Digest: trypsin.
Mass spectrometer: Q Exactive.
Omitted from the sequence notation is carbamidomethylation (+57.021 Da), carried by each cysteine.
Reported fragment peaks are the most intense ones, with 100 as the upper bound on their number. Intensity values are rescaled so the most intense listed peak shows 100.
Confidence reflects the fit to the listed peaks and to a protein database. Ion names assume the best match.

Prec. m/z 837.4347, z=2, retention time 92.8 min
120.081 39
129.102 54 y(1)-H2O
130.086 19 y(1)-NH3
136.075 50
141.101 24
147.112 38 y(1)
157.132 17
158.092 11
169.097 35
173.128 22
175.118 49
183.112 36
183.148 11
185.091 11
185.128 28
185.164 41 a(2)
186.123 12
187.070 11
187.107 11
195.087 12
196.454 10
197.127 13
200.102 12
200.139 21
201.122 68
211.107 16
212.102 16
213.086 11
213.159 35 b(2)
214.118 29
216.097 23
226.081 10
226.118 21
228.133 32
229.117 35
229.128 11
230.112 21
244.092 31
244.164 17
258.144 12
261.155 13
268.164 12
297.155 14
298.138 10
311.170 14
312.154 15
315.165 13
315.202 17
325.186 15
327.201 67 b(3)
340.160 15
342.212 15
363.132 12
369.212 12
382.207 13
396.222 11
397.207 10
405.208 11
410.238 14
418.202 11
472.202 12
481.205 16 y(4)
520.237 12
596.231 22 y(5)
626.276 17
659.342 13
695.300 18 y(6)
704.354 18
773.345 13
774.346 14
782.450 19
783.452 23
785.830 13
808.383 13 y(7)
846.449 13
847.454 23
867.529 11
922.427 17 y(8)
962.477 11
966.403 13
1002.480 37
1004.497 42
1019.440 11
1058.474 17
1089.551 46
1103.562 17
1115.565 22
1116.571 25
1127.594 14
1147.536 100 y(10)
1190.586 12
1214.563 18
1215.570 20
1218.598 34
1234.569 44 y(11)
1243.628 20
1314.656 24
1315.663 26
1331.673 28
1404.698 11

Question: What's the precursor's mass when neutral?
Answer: 1672.855 Da, obtained as 2 × (m/z − 1.00728).

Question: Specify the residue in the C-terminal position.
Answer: Lysine, i.e. K.

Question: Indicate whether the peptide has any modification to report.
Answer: Modifications to report: none.

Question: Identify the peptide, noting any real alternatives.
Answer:
  LVNLSPQNLVDCSSK (90%)

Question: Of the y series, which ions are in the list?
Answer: y1, y4, y5, y6, y7, y8, y10 and y11.

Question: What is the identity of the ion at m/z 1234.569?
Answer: m/z 1234.569 is identified as y(11), representing the last 11 residues (SPQNLVDCSSK), charge 1+.